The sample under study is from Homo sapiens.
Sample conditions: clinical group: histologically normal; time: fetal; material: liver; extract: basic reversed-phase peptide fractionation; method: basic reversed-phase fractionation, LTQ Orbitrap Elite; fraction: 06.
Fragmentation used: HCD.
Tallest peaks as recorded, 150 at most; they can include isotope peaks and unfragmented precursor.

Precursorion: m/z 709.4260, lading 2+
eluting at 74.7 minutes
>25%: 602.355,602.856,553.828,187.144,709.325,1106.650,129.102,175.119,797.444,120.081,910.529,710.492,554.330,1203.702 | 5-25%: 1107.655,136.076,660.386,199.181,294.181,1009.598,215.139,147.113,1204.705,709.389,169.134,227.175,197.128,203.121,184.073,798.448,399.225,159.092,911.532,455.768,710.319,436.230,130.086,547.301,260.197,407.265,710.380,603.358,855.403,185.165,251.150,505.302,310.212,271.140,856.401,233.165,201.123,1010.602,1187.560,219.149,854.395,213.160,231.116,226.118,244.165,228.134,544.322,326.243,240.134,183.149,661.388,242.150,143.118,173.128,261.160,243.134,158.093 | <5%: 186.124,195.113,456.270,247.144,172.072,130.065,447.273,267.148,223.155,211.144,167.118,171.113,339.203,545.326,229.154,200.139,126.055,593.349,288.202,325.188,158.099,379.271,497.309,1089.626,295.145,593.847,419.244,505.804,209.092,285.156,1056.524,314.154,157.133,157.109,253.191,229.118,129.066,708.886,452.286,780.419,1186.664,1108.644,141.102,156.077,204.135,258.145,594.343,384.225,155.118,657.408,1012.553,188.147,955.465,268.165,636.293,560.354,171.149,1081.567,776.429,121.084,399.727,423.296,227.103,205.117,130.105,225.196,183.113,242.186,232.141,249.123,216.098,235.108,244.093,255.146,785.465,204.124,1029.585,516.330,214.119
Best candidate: TLPPVLHLQLMR
Reliability: firm, 99%
PTMs: none; Calculated monoisotopic mass: 1416.8275 Da; Explained intensity: 55%; Backbone bonds with an ion: 9 of 11; From protein: Ubiquitin carboxyl-terminal hydrolase 7 (USP7, Q93009); Organism: Homo sapiens; Order not fixed by the main ion series: T1-L2, L10-M11
Annotated peaks: 157.109 [y1-H2O], 158.093 [y1-NH3], 167.118 [int PP-CO], 175.119 [y1], 183.149 [int LP-CO], 185.165 [int VL-CO], 187.144 [a2], 188.147 [a2 13C], 195.113 [int PP], 197.128 [b2-H2O], 211.144 [int LP], 213.160 [int VL], 215.139 [b2], 223.155 [int LH-CO], 242.150 [int LQ], 251.150 [int LH], 294.181 [b3-H2O], 310.212 [int PVL], 399.225 [y6++], 399.727 [y6++ 13C], 407.265 [int LPPV], 419.244 [y3], 447.273 [int PVLH], 455.768 [y7++], 456.270 [y7++ 13C], 505.302 [y8++], 505.804 [y8++ 13C], 544.322 [int PPVLH], 545.326 [int PPVLH 13C], 547.301 [y4], 553.828 [y9++], 554.330 [y9++ 13C], 560.354 [int PVLHL], 602.355 [y10++], 602.856 [y10++ 13C], 603.358 [y10++ 13C2], 657.408 [int PPVLHL], 660.386 [y5], 661.388 [y5 13C], 780.419 [y6-NH3], 797.444 [y6], 798.448 [y6 13C], 910.529 [y7], 911.532 [y7 13C], 1009.598 [y8], 1010.602 [y8 13C], 1089.626 [y9-NH3], 1106.650 [y9], 1107.655 [y9 13C], 1203.702 [y10], 1204.705 [y10 13C]